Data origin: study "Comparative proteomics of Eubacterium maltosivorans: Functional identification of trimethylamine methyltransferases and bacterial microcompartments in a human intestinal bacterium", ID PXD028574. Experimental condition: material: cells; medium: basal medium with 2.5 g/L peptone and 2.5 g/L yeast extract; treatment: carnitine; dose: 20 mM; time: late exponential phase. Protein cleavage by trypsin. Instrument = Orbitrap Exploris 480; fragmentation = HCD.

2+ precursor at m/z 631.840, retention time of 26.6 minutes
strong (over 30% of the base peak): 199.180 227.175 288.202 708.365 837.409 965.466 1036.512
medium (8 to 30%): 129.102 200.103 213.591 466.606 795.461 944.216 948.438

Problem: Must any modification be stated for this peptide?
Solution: No, nothing to report.

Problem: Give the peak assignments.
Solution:
mz,ion
199.180,a2
200.103,int AQ
227.175,b2
288.202,y2
708.365,y6
837.409,y7
948.438,y8-17
965.466,y8
1036.512,y9

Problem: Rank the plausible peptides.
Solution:
1) LLAQEGFTDLR [confident, 99%]

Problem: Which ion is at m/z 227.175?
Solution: m/z 227.175 is labelled b2, which refers to the first 2 residues (LL), charge 1+.